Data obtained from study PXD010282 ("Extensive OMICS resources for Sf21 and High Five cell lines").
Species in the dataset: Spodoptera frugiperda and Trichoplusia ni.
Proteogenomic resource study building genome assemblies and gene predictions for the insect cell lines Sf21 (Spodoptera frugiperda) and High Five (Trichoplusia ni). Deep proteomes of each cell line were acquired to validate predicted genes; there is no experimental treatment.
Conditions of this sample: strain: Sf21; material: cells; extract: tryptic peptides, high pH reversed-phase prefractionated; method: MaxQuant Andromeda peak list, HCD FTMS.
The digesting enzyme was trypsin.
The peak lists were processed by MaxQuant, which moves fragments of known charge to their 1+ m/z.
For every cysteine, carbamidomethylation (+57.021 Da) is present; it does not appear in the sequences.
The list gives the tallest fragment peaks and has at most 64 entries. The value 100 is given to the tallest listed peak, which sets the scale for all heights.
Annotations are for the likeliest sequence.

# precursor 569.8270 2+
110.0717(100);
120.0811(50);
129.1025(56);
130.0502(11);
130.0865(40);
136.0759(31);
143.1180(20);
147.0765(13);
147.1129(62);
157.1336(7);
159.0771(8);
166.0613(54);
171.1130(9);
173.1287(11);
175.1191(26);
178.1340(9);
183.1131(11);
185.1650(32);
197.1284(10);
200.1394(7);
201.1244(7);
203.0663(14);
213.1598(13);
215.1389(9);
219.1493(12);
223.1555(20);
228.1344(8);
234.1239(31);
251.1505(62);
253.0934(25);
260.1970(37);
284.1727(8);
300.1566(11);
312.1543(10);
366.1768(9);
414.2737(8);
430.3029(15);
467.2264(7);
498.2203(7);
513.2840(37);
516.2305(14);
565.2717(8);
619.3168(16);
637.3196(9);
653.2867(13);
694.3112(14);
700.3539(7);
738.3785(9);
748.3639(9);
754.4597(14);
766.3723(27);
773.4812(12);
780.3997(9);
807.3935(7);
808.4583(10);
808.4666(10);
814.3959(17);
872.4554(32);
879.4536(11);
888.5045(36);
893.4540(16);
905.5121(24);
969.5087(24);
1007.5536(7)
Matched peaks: Imm-H 110.07, y1+ 147.11, b2+ 251.15, y1-H2O+ 129.10, y1-NH3+ 130.09, y9++ 513.28, y2+ 260.20, y8+ 888.50, b7+ 766.37, a2+ 223.16, y4+ 430.30, y7+ 773.48, b8+ 879.45, int(IEG) 300.16, b3+ 366.18, b7-H2O+ 748.36, a7+ 738.38, b4+ 467.23, y9-H2O+ 1007.55
Peptide call: IHDTIEGIIK (confidence 0.99)
PTMs: none
Matched intensity: 45%
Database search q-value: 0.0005
Source protein: Kinesin-related protein 4 (LOC118263352, A0A9R0F4D2)
Residues: 153-162
Organism: Spodoptera frugiperda